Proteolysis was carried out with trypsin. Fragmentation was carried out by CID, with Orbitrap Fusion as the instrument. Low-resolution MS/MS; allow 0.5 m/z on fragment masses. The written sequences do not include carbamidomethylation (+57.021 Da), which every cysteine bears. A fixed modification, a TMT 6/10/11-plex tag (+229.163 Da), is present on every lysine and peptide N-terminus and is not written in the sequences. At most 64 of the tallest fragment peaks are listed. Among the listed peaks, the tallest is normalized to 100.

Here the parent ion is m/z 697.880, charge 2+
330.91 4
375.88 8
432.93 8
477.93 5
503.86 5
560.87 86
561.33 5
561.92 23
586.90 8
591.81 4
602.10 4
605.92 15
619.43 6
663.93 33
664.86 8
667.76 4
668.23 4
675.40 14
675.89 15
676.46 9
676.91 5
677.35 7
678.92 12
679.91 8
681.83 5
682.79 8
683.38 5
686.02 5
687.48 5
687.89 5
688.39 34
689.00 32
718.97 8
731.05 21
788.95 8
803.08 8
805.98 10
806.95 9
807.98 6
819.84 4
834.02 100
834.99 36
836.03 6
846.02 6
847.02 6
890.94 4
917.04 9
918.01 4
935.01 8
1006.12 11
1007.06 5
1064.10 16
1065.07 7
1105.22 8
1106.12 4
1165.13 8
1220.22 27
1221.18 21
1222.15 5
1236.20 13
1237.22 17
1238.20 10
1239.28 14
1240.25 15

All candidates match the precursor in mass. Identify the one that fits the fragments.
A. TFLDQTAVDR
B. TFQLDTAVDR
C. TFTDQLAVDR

(B)
How many b and y ions match? 12 for A, 14 for B and 8 for C.

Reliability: very strong, 99%
Assigned peaks:
| m/z | ion |
|---|---|
| 330.91 | b1 |
| 477.93 | b2 |
| 560.87 | y5 |
| 605.92 | b3 |
| 675.89 | y6 |
| 688.39 | parent-H2O++ |
| 718.97 | b4 |
| 788.95 | y7 |
| 834.02 | b5 |
| 834.99 | b5 13C |
| 917.04 | y8 |
| 935.01 | b6 |
| 1006.12 | b7 |
| 1007.06 | b7 13C |
| 1064.10 | y9 |
| 1065.07 | y9 13C |
| 1105.22 | b8 |
| 1106.12 | b8 13C |
| 1220.22 | b9 |
| 1221.18 | b9 13C |